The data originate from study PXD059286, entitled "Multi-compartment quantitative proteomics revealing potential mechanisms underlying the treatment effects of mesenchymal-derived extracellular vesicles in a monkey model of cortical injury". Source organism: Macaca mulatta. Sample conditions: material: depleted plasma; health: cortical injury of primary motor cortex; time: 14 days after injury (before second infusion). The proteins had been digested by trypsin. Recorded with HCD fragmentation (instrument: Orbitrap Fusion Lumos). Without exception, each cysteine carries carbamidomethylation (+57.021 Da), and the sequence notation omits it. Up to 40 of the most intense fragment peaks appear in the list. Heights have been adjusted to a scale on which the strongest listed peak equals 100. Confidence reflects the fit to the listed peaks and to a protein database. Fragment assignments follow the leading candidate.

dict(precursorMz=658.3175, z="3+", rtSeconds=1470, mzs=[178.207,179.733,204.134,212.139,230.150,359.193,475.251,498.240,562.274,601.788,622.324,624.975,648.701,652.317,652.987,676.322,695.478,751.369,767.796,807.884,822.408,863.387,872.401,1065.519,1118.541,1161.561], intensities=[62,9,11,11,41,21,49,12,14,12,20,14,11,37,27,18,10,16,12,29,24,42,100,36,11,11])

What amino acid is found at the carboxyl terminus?
K, that is, lysine.

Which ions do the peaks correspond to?
872.401 is y17^2; 475.251 is y5; 863.387 is y17-H2O^2; 230.150 is b2; 652.317 is prec-H2O^3; 1065.519 is y11; 807.884 is y16^2; 822.408 is y8; 359.193 is b3; 622.324 is y6; 676.322 is b13^2; 751.369 is y7; 498.240 is b9^2; 601.788 is y12^2; 204.134 is y2; 212.139 is b2-H2O

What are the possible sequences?
TKETSSHHSGVAEFPSSGK, probability 99%

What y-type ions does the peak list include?
y2, y5, y6, y7, y8, y11, y12, y16 and y17.

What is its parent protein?
Fibrinogen alpha chain (EGK_16176, G7MS63), residues 537 to 555 (other genes whose proteins hold it: 2).